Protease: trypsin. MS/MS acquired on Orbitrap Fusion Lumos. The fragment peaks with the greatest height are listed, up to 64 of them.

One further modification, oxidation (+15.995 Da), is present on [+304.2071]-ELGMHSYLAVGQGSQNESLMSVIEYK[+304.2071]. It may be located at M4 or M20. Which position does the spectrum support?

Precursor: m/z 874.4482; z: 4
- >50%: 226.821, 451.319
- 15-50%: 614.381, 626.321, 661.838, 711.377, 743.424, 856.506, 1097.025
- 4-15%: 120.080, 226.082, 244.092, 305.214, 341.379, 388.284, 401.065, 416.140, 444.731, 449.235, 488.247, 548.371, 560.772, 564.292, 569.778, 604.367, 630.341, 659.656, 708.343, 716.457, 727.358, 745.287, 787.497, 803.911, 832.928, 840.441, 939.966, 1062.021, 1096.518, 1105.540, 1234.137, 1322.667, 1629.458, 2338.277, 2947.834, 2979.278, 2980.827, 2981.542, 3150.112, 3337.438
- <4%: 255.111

b8 2+ at 626.321, b9 2+ at 661.838 and b10 2+ at 711.377 can be matched with the modification on M4, but not with it on M20. The modification is located at M4, i.e. [+304.2071]-ELGM[+15.9949]HSYLAVGQGSQNESLMSVIEYK[+304.2071].

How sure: 99%
Peak identities: {"internal-NE-H2O": 226.082, "internal-NE": 244.092, "intact tag": 305.214, "b5 2+": 444.731, "y1": 451.319, "b6 2+": 488.247, "b7-H2O 2+": 560.772, "b7 2+": 569.778, "b3": 604.367, "y2": 614.381, "b8 2+": 626.321, "b9 2+": 661.838, "b10 2+": 711.377, "y3": 743.424, "b12 2+": 803.911, "y4": 856.506, "b15 2+": 939.966, "b18-NH3 2+": 1096.518, "b18-NH3 2+ isotope": 1097.025, "b9": 1322.667}